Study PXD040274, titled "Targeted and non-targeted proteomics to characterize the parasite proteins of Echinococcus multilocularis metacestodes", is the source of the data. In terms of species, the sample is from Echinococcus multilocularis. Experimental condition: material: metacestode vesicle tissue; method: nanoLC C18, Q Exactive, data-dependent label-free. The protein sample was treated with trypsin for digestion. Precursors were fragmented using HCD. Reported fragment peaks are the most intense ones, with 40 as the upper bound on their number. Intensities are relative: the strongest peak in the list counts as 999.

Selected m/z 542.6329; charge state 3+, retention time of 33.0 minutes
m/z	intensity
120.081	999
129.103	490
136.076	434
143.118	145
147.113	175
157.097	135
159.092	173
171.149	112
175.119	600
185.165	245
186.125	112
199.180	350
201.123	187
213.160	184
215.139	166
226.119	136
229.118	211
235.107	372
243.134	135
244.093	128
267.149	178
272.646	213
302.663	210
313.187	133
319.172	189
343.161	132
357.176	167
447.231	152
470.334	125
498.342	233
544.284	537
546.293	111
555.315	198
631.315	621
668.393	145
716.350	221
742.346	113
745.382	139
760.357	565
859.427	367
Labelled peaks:
y1 +R: 175.119
y3 +GS: 319.172
y4 +Q: 447.231
y5 +P: 544.284
y5(2+): 272.646
y6 +S: 631.315
y7 +E: 760.357
y8 +V: 859.427
b2 +LE: 243.134
b3 +N: 357.176
b5 +VV: 555.315
b6 +L: 668.393
y7-H2O: 742.346
a2: 215.139
int VL-CO: 185.165
int VE-CO: 201.123
int VL: 213.160
int PQ: 226.119
int VE: 229.118
int EN: 244.093
int NVV: 313.187
int ENV: 343.161
Leading candidate: LENVVLVVESPQGSR
ID confidence: almost certain
Other possibilities: none found
Mods: none
Calculated monoisotopic mass: 1624.8784 Da
Backbone bonds with an ion: 11 of 14
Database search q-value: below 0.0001
From protein: Xaa pro aminopeptidase (EmuJ_000864100, A0A068YFP8)
Location: 561-575
Taxon: Echinococcus multilocularis
Observed mass: 1624.877 Da
Stretches of unproven order: L1-E2, G13-S14